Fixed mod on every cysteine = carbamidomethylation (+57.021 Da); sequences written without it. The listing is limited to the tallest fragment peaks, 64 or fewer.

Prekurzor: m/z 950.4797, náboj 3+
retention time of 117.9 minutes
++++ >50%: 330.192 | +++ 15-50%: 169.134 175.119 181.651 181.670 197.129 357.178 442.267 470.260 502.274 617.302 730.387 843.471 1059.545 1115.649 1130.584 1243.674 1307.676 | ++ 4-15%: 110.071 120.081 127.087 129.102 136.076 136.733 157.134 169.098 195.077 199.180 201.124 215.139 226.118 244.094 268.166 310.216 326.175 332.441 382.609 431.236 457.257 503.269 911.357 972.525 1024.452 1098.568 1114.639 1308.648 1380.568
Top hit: LADGLPAYGSCAGM(ox)ILLASEILDAGAAGR
Posterior probability: 90%
Other candidates: none
Modified residues: oxidation on M14 | Elemental formula: C122H201N33O41S2 | Share of listed intensity explained: 45% | Bonds covered: 11 of 28 | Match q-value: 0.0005 | Order not fixed by the main ion series: L1-G4, P6-L16, S19-E20, G25-G28
Fragment assignments:
- 136.08: imm. Y
- 157.13: a2
- 169.10: PA internal
- 175.12: y1
- 244.09: ADG internal
- 268.17: GLP internal
- 357.18: b4
- 431.24: y5
- 442.27: a5
- 470.26: b5
- 502.27: y6
- 617.30: y7
- 730.39: y8
- 843.47: y9
- 1059.55: y11
- 1130.58: y12
- 1243.67: y13

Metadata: This sample is of Mycobacterium tuberculosis H37Rv origin. The proteins had been digested by trypsin. Spectra were acquired on Orbitrap Eclipse.